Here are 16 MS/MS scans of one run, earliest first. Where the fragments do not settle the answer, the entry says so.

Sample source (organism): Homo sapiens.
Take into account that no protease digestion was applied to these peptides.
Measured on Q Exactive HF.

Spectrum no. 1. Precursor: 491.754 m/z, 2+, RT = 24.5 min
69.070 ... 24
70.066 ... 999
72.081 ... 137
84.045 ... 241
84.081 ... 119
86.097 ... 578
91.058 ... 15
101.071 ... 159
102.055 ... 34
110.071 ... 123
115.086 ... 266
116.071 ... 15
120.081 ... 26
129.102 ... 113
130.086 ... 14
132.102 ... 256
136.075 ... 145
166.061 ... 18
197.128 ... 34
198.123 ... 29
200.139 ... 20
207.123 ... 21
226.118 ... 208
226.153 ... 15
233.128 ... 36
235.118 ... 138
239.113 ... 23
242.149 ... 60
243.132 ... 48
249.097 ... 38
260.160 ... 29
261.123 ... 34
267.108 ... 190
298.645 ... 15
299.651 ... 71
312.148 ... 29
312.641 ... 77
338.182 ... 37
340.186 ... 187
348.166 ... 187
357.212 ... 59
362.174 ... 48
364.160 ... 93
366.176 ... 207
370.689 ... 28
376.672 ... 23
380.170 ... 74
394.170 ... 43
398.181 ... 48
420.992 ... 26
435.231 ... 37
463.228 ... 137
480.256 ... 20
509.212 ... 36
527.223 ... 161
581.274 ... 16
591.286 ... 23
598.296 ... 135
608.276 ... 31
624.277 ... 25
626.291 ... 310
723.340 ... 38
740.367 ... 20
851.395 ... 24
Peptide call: YPHEVPQI
Reliability: high
Matched peaks: 132.102: y1 | 260.160: y2 | 357.212: y3 | 261.123: b2 | 398.181: b3 | 527.223: b4 | 626.291: b5 | 723.340: b6 | 362.174: b6^2+ | 851.395: b7 | 242.149: y2-H2O | 243.132: y2-NH3 | 340.186: y3-NH3 | 380.170: b3-H2O | 509.212: b4-H2O | 608.276: b5-H2O | 233.128: a2 | 598.296: a5 | 197.128: internal-VP | 198.123: internal-PQ-CO | 207.123: internal-PH-CO | 226.118: internal-PQ | 235.118: internal-PH | 239.113: internal-HE-CO | 249.097: internal-HE-H2O | 267.108: internal-HE | 348.166: internal-HEV-H2O | 364.160: internal-PHE | 366.176: internal-HEV | 463.228: internal-PHEV | 70.066: imm. P | 72.081: imm. V | 84.045: imm. E-H2O | 86.097: imm. L/I | 101.071: imm. Q | 102.055: imm. E | 110.071: imm. H | 136.075: imm. Y

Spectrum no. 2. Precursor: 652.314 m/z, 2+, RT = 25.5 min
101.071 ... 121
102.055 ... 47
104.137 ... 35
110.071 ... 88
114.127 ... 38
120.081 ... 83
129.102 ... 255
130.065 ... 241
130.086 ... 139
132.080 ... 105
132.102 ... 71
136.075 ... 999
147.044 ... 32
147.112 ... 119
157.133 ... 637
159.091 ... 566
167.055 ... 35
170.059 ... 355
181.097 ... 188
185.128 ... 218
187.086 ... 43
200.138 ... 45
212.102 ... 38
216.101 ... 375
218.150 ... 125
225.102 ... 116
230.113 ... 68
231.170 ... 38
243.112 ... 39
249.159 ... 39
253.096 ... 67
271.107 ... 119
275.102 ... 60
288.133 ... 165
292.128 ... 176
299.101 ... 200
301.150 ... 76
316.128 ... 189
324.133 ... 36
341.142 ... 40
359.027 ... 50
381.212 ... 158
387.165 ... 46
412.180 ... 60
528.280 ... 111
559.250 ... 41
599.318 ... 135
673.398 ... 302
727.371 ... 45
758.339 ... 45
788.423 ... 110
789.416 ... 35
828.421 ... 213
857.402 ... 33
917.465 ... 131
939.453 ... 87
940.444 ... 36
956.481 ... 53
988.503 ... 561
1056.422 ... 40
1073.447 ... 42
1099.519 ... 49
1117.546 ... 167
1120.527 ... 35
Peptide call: WEAEDTRGQVL
Reliability: high
Matched peaks: 132.102: y1 | 231.170: y2 | 673.398: y6 | 788.423: y7 | 917.465: y8 | 988.503: y9 | 1117.546: y10 | 316.128: b2 | 387.165: b3 | 288.133: a2 | 101.071: imm. Q | 102.055: imm. E | 159.091: imm. W

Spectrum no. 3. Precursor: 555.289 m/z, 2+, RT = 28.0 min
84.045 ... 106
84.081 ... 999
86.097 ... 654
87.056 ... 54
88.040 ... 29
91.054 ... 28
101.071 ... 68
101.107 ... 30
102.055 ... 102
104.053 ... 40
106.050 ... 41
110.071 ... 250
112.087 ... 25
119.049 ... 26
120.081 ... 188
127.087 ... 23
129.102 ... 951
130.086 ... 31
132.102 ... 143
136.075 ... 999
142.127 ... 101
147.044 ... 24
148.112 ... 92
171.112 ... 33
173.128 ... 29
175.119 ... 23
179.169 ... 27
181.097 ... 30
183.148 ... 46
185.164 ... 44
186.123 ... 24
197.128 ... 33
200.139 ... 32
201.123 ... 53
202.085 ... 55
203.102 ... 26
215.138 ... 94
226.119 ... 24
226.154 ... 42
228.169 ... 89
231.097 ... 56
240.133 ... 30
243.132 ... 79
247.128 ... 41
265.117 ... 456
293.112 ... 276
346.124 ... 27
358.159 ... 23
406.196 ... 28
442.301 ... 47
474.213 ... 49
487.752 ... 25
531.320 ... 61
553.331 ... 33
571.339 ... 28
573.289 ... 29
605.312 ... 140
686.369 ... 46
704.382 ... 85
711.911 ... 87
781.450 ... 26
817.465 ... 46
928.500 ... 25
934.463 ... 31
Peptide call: YEIVKTEDL
Reliability: very high
Matched peaks: 132.102: y1 | 247.128: y2 | 605.312: y5 | 704.382: y6 | 817.465: y7 | 293.112: b2 | 406.196: b3 | 358.159: y3-H2O | 686.369: y6-H2O | 928.500: y8-H2O | 265.117: a2 | 346.124: internal-TED | 442.301: internal-IVKT | 84.045: imm. E-H2O | 84.081: imm. K-NH3 | 86.097: imm. L/I | 88.040: imm. D | 101.107: imm. K | 102.055: imm. E | 136.075: imm. Y

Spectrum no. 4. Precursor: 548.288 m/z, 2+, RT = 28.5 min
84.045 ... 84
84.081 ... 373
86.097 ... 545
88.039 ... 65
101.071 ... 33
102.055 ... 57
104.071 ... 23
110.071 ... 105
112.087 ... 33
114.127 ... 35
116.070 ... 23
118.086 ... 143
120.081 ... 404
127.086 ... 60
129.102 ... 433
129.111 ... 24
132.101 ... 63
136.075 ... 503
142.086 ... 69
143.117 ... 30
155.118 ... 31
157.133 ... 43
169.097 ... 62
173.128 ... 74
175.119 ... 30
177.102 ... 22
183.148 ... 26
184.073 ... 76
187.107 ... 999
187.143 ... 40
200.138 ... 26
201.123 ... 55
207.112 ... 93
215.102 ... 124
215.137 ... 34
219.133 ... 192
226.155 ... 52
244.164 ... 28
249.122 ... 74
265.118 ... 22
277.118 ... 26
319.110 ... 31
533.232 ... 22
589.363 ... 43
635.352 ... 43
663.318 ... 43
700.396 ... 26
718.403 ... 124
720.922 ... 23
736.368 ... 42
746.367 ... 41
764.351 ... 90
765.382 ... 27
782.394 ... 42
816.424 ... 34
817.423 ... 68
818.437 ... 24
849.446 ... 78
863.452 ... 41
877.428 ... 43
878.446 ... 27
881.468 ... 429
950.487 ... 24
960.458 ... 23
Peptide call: DVYERTLTV
Reliability: very high
Matched peaks: 118.086: y1 | 219.133: y2 | 589.363: y5 | 718.403: y6 | 881.468: y7 | 215.102: b2 | 764.351: b6 | 877.428: b7 | 201.123: y2-H2O | 700.396: y6-H2O | 863.452: y7-H2O | 960.458: b8-H2O | 88.039: a1 | 187.107: a2 | 849.446: a7 | 187.143: internal-TL-CO | 215.137: internal-TL | 84.045: imm. E-H2O | 86.097: imm. L/I | 102.055: imm. E | 112.087: imm. R-NH3 | 136.075: imm. Y

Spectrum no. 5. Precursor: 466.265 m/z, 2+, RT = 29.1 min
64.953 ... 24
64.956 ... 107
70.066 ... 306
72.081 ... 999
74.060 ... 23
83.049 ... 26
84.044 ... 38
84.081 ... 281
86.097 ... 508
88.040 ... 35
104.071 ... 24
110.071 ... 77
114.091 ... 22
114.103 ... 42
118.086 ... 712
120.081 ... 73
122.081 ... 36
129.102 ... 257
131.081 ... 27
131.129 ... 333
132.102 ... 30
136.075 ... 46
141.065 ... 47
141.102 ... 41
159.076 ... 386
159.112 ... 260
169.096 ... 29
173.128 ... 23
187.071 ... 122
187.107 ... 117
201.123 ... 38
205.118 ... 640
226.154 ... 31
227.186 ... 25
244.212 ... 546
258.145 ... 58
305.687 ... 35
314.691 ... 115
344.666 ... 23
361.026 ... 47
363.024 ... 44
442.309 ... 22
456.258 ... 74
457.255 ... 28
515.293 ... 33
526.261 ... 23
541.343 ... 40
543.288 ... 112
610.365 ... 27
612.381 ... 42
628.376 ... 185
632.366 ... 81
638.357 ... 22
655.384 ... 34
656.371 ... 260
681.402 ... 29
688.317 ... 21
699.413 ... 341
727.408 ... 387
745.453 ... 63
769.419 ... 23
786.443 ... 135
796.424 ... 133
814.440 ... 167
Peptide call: DAIRSLASV
Reliability: very high
Matched peaks: 118.086: y1 | 205.118: y2 | 632.366: y6 | 745.453: y7 | 187.071: b2 | 456.258: b4 | 543.288: b5 | 656.371: b6 | 727.408: b7 | 814.440: b8 | 187.107: y2-H2O | 258.145: y3-H2O | 526.261: b5-NH3 | 638.357: b6-H2O | 796.424: b8-H2O | 88.040: a1 | 159.076: a2 | 515.293: a5 | 628.376: a6 | 699.413: a7 | 786.443: a8 | 457.255: parent-H2O^2+ | 173.128: internal-SL-CO | 201.123: internal-SL | 72.081: imm. V | 86.097: imm. L/I

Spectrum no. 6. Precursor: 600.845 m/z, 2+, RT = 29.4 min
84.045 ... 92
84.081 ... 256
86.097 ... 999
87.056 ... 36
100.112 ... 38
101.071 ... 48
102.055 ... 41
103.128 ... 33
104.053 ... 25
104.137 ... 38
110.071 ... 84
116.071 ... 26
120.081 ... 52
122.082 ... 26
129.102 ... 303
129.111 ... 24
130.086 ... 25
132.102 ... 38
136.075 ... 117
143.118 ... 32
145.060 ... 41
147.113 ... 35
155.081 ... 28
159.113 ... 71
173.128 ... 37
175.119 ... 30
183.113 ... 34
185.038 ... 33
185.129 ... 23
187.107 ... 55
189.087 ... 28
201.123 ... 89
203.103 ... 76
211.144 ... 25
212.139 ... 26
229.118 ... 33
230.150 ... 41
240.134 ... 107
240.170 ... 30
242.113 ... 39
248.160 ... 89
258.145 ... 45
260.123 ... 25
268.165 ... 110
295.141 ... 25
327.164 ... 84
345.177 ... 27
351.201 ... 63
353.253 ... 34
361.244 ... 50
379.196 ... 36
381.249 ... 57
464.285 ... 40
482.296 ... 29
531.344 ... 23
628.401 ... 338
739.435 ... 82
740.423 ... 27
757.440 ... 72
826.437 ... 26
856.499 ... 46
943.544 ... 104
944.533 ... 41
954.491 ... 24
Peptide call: GSISVEPGLITK
Reliability: very high
Matched peaks: 147.113: y1 | 248.160: y2 | 361.244: y3 | 531.344: y5 | 628.401: y6 | 757.440: y7 | 943.544: y9 | 145.060: b2 | 258.145: b3 | 345.177: b4 | 129.102: y1-H2O | 130.086: y1-NH3 | 739.435: y7-H2O | 740.423: y7-NH3 | 240.134: b3-H2O | 327.164: b4-H2O | 230.150: a3 | 155.081: internal-PG | 159.113: internal-SV-CO | 173.128: internal-SI-CO | 183.113: internal-SI-H2O | 187.107: internal-SV | 201.123: internal-SI | 229.118: internal-VE | 268.165: internal-PGL | 381.249: internal-PGLI | 482.296: internal-PGLIT | 84.045: imm. E-H2O | 84.081: imm. K-NH3 | 86.097: imm. L/I | 102.055: imm. E

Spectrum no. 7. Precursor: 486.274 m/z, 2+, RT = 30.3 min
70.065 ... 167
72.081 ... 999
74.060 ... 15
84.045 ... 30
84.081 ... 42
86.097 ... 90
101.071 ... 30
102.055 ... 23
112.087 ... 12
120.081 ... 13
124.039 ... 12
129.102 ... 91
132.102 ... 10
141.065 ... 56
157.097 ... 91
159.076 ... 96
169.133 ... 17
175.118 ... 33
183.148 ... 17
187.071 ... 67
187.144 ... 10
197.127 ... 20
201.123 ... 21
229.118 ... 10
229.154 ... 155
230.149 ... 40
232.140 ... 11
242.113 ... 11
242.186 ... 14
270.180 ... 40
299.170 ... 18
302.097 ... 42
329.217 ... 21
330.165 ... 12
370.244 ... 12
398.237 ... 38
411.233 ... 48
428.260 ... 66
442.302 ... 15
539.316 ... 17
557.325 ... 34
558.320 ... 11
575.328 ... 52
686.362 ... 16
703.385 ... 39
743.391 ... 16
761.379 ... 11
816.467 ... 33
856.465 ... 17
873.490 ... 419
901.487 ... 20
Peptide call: GEDLTKVPL
Reliability: moderate
Matched peaks: 132.102: y1 | 229.154: y2 | 187.071: b2 | 302.097: b3 | 743.391: b7 | 270.180: y5-H2O^2+ | 159.076: a2 | 169.133: internal-VP-CO | 197.127: internal-VP | 201.123: internal-DL-CO | 229.118: internal-DL | 230.149: internal-TK | 329.217: internal-TKV | 330.165: internal-DLT | 442.302: internal-LTKV | 70.065: imm. P | 72.081: imm. V | 74.060: imm. T | 84.045: imm. E-H2O | 84.081: imm. K-NH3 | 86.097: imm. L/I | 102.055: imm. E

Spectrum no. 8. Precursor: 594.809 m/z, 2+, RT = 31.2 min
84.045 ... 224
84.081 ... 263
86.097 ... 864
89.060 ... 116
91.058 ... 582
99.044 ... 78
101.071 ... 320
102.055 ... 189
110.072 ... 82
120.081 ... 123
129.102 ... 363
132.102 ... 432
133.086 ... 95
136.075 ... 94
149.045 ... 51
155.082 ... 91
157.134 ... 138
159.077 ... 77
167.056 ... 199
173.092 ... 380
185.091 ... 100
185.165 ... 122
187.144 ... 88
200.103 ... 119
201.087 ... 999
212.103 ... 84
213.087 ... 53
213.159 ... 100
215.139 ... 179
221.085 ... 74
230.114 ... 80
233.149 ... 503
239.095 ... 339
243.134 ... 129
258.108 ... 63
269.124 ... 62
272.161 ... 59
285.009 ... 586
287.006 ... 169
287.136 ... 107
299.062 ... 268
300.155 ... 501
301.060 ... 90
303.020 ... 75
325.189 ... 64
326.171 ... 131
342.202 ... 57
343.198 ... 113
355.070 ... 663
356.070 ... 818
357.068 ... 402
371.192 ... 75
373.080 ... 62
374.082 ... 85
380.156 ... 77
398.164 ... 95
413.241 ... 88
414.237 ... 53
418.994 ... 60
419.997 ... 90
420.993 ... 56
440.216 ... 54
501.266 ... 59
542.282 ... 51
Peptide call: AEVLEQSAQTL
Reliability: high
Matched peaks: 132.102: y1 | 233.149: y2 | 201.087: b2 | 300.155: b3 | 413.241: b4 | 542.282: b5 | 215.139: y2-H2O | 343.198: y3-H2O | 414.237: y4-H2O | 501.266: y5-H2O | 173.092: a2 | 272.161: a3 | 269.124: internal-QSA-H2O | 287.136: internal-QSA | 342.202: internal-EVL | 371.192: internal-LEQ | 84.045: imm. E-H2O | 86.097: imm. L/I | 101.071: imm. Q | 102.055: imm. E

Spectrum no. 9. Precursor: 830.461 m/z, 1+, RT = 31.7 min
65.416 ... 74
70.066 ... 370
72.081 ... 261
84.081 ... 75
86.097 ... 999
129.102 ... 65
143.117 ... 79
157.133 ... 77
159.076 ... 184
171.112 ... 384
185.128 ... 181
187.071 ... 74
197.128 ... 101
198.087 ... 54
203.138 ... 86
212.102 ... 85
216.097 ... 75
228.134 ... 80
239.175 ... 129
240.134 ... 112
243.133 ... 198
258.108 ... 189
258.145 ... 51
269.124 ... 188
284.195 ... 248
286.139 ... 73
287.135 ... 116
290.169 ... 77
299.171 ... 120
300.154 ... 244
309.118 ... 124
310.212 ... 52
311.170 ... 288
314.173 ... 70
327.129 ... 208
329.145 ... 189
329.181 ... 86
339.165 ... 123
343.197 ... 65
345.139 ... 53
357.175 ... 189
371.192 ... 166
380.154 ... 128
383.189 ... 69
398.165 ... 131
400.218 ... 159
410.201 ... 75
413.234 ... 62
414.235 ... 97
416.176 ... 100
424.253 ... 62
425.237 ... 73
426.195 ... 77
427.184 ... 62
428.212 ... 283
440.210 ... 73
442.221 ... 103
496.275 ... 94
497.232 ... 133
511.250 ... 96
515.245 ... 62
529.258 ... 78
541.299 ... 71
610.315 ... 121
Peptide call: VAIEGASAL
Reliability: very high
Matched peaks: 203.138: y2 | 290.169: y3 | 171.112: b2 | 284.195: b3 | 413.234: b4 | 541.299: b6 | 185.128: y2-H2O | 343.197: y4-H2O | 400.218: y5-H2O | 529.258: y6-H2O | 610.315: b7-H2O | 143.117: a2 | 198.087: internal-GAS-H2O | 216.097: internal-GAS | 258.108: internal-EGA | 287.135: internal-GASA | 300.154: internal-IEG | 345.139: internal-EGAS | 371.192: internal-AIEG | 72.081: imm. V | 86.097: imm. L/I

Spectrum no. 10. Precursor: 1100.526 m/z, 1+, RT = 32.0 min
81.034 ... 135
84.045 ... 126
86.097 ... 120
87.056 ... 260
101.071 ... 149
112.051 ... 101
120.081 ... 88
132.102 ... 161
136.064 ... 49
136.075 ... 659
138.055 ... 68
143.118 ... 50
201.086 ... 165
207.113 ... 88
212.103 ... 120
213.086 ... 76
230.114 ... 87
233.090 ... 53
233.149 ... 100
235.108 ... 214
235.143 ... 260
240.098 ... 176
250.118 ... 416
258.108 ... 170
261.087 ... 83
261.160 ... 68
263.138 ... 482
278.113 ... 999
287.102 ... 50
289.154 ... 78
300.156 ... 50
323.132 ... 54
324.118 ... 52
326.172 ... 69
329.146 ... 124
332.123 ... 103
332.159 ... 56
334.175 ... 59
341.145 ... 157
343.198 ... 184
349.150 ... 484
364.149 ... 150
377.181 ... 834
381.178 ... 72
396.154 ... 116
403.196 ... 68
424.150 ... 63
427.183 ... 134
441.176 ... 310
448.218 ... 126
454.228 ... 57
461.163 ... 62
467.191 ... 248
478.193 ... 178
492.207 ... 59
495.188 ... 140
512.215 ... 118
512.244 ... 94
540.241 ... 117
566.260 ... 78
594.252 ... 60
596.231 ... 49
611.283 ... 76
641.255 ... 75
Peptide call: VYNYAEQTL
Reliability: very high
Matched peaks: 132.102: y1 | 233.149: y2 | 263.138: b2 | 377.181: b3 | 540.241: b4 | 611.283: b5 | 343.198: y3-H2O | 594.252: b5-NH3 | 235.143: a2 | 329.146: internal-AEQ | 349.150: internal-NYA | 364.149: internal-YAE | 441.176: internal-YNY | 478.193: internal-NYAE | 492.207: internal-YAEQ | 512.215: internal-YNYA | 84.045: imm. E-H2O | 86.097: imm. L/I | 87.056: imm. N | 101.071: imm. Q | 136.075: imm. Y

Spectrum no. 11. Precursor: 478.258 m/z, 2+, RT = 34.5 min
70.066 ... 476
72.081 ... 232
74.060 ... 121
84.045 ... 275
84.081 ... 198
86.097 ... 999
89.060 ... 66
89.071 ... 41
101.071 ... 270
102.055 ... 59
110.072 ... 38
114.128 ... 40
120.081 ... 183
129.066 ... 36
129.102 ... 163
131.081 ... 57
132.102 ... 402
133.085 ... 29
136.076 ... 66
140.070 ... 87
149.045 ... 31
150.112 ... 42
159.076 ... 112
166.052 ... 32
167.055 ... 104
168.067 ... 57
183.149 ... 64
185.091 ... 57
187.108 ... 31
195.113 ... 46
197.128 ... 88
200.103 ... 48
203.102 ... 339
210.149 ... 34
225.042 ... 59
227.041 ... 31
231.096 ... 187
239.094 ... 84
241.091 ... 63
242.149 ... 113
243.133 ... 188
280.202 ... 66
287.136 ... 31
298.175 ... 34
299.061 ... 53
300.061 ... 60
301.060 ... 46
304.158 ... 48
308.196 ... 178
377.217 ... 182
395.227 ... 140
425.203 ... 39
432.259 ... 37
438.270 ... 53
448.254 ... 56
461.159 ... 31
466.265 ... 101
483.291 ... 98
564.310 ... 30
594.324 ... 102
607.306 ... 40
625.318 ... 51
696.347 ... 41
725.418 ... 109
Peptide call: TEPPISAQL
Reliability: high
Matched peaks: 132.102: y1 | 725.418: y7 | 231.096: b2 | 425.203: b4 | 625.318: b6 | 242.149: y2-H2O | 243.133: y2-NH3 | 607.306: b6-H2O | 74.060: a1 | 203.102: a2 | 131.081: internal-SA-CO | 159.076: internal-SA | 195.113: internal-PP | 200.103: internal-AQ | 287.136: internal-SAQ | 298.175: internal-PIS | 308.196: internal-PPI | 395.227: internal-PPIS | 466.265: internal-PPISA | 594.324: internal-PPISAQ | 70.066: imm. P | 84.045: imm. E-H2O | 86.097: imm. L/I | 101.071: imm. Q | 102.055: imm. E

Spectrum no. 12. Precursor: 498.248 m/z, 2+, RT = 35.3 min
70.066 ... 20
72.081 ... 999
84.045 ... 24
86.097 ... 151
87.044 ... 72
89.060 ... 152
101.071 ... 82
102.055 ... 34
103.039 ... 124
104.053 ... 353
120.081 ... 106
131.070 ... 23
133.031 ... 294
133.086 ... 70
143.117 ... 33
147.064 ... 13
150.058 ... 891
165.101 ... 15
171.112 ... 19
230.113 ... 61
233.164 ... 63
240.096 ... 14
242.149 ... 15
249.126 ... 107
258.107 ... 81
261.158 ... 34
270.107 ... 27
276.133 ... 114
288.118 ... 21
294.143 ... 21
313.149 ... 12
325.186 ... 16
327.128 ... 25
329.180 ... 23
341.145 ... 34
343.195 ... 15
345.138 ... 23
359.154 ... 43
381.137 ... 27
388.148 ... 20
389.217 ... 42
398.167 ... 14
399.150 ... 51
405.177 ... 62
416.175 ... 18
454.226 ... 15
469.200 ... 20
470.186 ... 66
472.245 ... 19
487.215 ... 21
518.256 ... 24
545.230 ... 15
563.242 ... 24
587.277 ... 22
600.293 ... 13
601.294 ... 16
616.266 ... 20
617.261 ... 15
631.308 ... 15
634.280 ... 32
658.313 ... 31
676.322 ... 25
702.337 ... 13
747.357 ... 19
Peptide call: unknown

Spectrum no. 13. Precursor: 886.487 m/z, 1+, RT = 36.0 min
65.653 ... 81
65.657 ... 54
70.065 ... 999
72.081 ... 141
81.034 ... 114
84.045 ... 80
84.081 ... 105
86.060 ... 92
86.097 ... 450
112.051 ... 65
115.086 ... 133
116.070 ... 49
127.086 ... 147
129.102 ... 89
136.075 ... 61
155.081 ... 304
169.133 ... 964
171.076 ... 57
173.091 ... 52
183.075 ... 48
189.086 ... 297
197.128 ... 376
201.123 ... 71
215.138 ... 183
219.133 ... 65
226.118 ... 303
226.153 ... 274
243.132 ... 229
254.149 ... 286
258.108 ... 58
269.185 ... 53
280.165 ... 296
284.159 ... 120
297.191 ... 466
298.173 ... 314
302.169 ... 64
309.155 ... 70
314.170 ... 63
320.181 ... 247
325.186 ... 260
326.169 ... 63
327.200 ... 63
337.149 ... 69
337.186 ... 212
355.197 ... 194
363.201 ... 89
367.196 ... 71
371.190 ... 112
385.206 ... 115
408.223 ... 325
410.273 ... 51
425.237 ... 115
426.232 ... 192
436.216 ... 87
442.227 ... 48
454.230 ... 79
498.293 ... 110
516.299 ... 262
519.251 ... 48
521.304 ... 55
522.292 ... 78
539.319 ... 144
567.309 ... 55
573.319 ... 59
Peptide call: LEAGPVTSL
Reliability: high
Matched peaks: 219.133: y2 | 320.181: y3 | 516.299: y5 | 573.319: y6 | 243.132: b2 | 314.170: b3 | 371.190: b4 | 567.309: b6 | 201.123: y2-H2O | 302.169: y3-H2O | 498.293: y5-H2O | 215.138: a2 | 539.319: a6 | 226.118: internal-AGP | 254.149: internal-GPV | 258.108: internal-EAG | 280.165: internal-PVT-H2O | 298.173: internal-PVT | 325.186: internal-AGPV | 355.197: internal-GPVT | 385.206: internal-PVTS | 70.065: imm. P | 72.081: imm. V | 84.045: imm. E-H2O | 86.097: imm. L/I

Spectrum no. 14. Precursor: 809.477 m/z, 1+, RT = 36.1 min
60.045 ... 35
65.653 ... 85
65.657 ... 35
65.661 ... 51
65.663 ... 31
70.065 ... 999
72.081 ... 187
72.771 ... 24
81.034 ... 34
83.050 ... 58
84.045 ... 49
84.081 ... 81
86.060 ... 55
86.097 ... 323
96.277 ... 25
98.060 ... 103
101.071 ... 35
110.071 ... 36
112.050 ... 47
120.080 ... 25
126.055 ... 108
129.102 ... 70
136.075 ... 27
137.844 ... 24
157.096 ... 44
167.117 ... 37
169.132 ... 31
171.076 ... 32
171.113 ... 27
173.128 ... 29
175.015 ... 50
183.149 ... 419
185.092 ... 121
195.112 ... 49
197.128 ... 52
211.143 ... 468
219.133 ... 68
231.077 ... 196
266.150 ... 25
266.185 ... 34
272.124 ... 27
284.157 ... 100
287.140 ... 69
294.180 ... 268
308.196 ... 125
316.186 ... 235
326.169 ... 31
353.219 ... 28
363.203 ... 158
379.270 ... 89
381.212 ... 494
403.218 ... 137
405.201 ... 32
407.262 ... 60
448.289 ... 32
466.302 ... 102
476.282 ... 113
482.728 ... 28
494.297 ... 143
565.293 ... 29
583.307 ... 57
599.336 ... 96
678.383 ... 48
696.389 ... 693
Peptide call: IPPVSPSI
Reliability: moderate
Other candidates: IPPVSTPV [very low]
The fragments do not clearly separate these candidates.
Matched peaks for the first candidate: 219.133: y2 | 316.186: y3 | 403.218: y4 | 599.336: y6 | 696.389: y7 | 211.143: b2 | 308.196: b3 | 407.262: b4 | 494.297: b5 | 678.383: b7 | 476.282: b5-H2O | 183.149: a2 | 379.270: a4 | 466.302: a5 | 157.096: internal-SP-CO | 167.117: internal-PP-CO | 169.132: internal-PV-CO | 185.092: internal-SP | 195.112: internal-PP | 197.128: internal-PV | 266.150: internal-PVS-H2O | 272.124: internal-SPS | 284.157: internal-PVS | 294.180: internal-PPV | 381.212: internal-PPVS | 565.293: internal-PPVSPS | 60.045: imm. S | 70.065: imm. P | 72.081: imm. V | 86.097: imm. L/I

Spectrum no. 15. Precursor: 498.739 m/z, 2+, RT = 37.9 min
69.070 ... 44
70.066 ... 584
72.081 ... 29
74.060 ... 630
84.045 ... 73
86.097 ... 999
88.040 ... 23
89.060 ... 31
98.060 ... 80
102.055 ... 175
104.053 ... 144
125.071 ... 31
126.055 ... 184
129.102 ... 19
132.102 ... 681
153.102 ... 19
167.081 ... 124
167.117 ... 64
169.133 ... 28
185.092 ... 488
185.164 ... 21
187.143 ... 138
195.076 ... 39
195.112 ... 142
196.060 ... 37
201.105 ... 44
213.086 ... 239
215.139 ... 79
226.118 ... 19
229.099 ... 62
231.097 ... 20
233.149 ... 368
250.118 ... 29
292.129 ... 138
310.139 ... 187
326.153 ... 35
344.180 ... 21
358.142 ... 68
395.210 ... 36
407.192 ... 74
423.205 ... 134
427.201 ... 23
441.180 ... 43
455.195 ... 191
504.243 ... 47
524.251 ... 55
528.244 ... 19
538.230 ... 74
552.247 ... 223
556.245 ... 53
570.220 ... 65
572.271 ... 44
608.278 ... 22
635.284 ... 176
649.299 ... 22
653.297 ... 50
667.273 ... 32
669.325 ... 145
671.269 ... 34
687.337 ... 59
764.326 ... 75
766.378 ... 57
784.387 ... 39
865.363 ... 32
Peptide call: DPPPPMETI
Reliability: very high
Matched peaks: 132.102: y1 | 233.149: y2 | 687.337: y6 | 784.387: y7 | 213.086: b2 | 310.139: b3 | 407.192: b4 | 504.243: b5 | 635.284: b6 | 764.326: b7 | 215.139: y2-H2O | 344.180: y3-H2O | 572.271: y5-H2O | 669.325: y6-H2O | 766.378: y7-H2O | 195.076: b2-H2O | 292.129: b3-H2O | 88.040: a1 | 185.092: a2 | 167.117: internal-PP-CO | 195.112: internal-PP | 201.105: internal-PM-CO | 229.099: internal-PM | 231.097: internal-ET | 326.153: internal-PPM | 358.142: internal-PME | 423.205: internal-PPPM | 455.195: internal-PPME | 552.247: internal-PPPME | 556.245: internal-PPMET | 649.299: internal-PPPPME | 653.297: internal-PPPMET | 70.066: imm. P | 74.060: imm. T | 84.045: imm. E-H2O | 86.097: imm. L/I | 102.055: imm. E | 104.053: imm. M

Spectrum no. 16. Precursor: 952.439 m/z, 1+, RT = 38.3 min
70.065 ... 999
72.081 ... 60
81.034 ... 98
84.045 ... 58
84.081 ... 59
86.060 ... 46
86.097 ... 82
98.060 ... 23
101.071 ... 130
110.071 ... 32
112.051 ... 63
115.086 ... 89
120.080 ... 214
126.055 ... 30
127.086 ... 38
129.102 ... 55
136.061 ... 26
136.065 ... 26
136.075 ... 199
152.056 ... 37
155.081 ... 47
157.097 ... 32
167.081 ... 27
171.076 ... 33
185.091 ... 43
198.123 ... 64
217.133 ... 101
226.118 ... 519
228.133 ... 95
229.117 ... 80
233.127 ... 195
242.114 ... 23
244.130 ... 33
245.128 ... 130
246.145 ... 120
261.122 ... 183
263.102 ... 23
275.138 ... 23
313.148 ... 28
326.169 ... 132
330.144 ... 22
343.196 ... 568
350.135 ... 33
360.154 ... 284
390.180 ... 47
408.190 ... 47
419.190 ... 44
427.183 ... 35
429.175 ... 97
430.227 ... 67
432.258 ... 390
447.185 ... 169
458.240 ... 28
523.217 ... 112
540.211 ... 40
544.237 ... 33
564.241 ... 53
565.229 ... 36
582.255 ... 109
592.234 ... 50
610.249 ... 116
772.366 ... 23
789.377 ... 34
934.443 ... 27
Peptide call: YPFDSPQV
Reliability: very high
Matched peaks: 246.145: y2 | 343.196: y3 | 430.227: y4 | 789.377: y7 | 261.122: b2 | 408.190: b3 | 523.217: b4 | 610.249: b5 | 228.133: y2-H2O | 592.234: b5-H2O | 233.127: a2 | 582.255: a5 | 157.097: internal-SP-CO | 167.081: internal-SP-H2O | 185.091: internal-SP | 198.123: internal-PQ-CO | 217.133: internal-PF-CO | 226.118: internal-PQ | 245.128: internal-PF | 263.102: internal-FD | 313.148: internal-SPQ | 350.135: internal-FDS | 360.154: internal-PFD | 447.185: internal-PFDS | 544.237: internal-PFDSP | 70.065: imm. P | 72.081: imm. V | 84.045: imm. Q-NH3 | 101.071: imm. Q | 120.080: imm. F | 136.075: imm. Y